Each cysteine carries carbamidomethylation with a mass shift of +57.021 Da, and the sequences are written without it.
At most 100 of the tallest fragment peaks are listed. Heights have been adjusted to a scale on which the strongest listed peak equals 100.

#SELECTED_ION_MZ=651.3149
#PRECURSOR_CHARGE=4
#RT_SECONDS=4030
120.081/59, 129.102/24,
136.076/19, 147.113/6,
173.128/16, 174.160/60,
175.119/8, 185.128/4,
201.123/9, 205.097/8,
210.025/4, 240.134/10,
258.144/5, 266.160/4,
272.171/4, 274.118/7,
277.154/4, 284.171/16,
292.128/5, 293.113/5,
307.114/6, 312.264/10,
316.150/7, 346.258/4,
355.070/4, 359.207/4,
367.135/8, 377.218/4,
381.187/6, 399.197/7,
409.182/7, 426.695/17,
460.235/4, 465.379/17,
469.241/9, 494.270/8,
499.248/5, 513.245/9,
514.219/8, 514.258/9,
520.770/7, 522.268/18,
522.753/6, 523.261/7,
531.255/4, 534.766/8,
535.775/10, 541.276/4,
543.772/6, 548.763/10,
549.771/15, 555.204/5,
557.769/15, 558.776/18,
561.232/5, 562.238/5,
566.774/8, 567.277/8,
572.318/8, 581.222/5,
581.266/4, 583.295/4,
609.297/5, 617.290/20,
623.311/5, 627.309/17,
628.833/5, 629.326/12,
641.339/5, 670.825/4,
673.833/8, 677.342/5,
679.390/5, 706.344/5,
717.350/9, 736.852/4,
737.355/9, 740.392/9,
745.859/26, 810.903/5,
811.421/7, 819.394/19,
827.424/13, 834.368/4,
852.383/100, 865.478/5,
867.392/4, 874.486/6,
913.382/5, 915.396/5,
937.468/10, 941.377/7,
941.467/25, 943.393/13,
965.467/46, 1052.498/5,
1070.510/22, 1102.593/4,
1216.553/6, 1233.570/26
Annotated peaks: y1 +K (147.11); y2 +H (284.17); y3 +D (399.20); y4 +D (514.22); y5 +L (627.31); y6 +L (740.39); y7 +S (827.42); y8 +N (941.47); y9 +E (1070.51); y10 +Y (1233.57); y10++ (617.29); y11++ +I (673.83); y12++ +S (717.35); y13++ +G (745.86); y14++ +F (819.39); b4 (409.18); b4++ (205.10); b5 +I (522.27); b6 +T (623.31); b8 +GG (737.36); b9 +D (852.38); b9++ (426.70); b10 +I (965.47); y2-H2O (266.16); y3-H2O (381.19); y5-H2O (609.30); y9-H2O (1052.50); y10-NH3 (1216.55); y13-H2O++ (736.85); b9-H2O (834.37); a2 (129.10); a5 (494.27); a10 (937.47); internal SI-CO (173.13); internal SI (201.12); internal GSI-H2O (240.13); internal GSI (258.14); internal FGS-H2O (274.12); internal IY (277.15); internal FGS (292.13); internal YE (293.11); imm F (120.08); imm Y (136.08)
Peptide: VGDHITGGDIFGSIYENSLLDDHK
Estimated confidence: 99%
Chemical formula: C114H172N30O40
Calculated mass: 2601.2347 Da
Mass error: -1.6 ppm
Matched intensity: 59%
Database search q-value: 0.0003
Protein's organism: Candida albicans
Residues the ladder does not order: V1-H4

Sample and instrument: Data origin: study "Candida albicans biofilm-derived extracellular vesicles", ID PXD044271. The sample is from Candida albicans. The sample: strain: SC5314; material: biofilm-derived extracellular vesicles; medium: RPMI 1640 with HEPES; time: 48 h biofilm growth. Digestion: trypsin. Acquisition instrument: Q Exactive HF.